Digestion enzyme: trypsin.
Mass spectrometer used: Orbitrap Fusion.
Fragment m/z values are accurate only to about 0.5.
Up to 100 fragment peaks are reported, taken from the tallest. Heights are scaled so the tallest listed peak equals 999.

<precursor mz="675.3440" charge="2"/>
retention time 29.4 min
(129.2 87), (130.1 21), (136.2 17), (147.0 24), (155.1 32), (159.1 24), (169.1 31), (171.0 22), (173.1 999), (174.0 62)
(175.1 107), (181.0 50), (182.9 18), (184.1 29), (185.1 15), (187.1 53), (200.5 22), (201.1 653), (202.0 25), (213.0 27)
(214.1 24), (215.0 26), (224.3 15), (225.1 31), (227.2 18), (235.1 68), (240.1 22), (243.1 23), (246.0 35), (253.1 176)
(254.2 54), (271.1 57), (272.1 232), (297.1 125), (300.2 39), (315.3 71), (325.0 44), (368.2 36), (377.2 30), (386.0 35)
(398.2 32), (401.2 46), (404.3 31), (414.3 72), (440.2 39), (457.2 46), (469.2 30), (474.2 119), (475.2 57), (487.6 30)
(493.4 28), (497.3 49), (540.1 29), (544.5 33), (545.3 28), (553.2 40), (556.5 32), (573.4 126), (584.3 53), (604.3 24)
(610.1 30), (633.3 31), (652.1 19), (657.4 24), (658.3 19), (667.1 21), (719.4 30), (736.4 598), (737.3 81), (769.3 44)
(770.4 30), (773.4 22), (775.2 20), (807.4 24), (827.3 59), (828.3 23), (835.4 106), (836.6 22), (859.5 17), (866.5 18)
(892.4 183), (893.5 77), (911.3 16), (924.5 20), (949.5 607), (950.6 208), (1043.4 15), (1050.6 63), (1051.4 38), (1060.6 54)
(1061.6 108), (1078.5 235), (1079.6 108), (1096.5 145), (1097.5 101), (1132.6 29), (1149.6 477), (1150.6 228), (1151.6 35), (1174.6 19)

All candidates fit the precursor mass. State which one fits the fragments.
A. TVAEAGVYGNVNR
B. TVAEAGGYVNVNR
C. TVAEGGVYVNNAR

The answer is TVAEGGVYVNNAR, option C. Counting the matched b and y ions gives 11 for A, 11 for B and 15 for C.

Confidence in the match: 99%
What each peak is: imm. Y = 136.2, a2 = 173.1, y1 = 175.1, b2 = 201.1, b3 = 272.1, b4 = 401.2, b5-H2O = 440.2, y4-NH3 = 457.2, y4 = 474.2, b6-H2O = 497.3, y5 = 573.4, y6-NH3 = 719.4, y6 = 736.4, y6+i = 737.3, y7 = 835.4, y7+i = 836.6, y8 = 892.4, y8+i = 893.5, y9 = 949.5, y9+i = 950.6, y10-H2O = 1060.6, y10 = 1078.5, y10+i = 1079.6, y11-NH3 = 1132.6, y11 = 1149.6, y11+i = 1150.6